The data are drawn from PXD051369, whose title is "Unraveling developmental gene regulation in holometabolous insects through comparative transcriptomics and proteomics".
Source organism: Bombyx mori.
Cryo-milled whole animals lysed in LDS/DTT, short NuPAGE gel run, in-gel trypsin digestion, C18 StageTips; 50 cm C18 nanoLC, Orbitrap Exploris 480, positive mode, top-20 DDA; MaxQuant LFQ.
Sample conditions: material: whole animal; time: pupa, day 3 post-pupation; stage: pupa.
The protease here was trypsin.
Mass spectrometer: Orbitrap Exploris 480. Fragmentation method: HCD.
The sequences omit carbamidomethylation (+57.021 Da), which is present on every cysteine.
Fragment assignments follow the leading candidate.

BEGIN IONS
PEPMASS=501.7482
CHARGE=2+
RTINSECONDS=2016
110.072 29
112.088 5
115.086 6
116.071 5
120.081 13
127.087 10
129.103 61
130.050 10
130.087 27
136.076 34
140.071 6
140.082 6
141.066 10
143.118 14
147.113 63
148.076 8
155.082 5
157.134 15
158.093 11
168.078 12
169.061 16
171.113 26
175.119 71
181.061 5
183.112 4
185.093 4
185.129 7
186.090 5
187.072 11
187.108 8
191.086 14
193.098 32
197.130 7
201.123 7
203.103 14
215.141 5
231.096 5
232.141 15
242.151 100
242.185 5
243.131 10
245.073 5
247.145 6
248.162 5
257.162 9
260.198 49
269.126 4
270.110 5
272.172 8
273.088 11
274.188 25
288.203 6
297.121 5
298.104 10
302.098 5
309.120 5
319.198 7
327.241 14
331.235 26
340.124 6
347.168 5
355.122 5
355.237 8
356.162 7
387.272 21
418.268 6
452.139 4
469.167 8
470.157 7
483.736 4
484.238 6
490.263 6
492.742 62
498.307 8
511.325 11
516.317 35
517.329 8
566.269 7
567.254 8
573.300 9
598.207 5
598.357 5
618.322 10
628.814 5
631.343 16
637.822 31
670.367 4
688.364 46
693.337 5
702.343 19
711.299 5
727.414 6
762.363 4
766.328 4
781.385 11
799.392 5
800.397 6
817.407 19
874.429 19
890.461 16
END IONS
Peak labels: 175.12 (y1), 274.19 (y2), 387.27 (y3), 516.32 (y4), 631.34 (y5), 688.36 (y6), 817.41 (y7), 874.43 (y8), 186.09 (b2), 257.16 (y2-NH3), 498.31 (y4-H2O), 799.39 (y7-H2O), 168.08 (b2-H2O), 169.06 (b2-NH3), 297.12 (b3-H2O), 298.10 (b3-NH3), 355.12 (b4-NH3), 469.17 (b5-H2O), 470.16 (b5-NH3), 598.21 (b6-H2O), 711.30 (b7-H2O), 158.09 (a2), 492.74 (prec-H2O²⁺), 302.10 (int(EGD)), 112.09 (imm. R-NH3)
Likeliest peptide: QGEGDEIVR 99%
Molecular formula: C40H67N13O17 | Precursor error: +4.0 ppm | Bonds covered: 8 of 8 | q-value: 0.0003 | Source protein: Ubiquitin-like-conjugating enzyme ATG3 (100216351, B7TYK4) | Taxon: Bombyx mori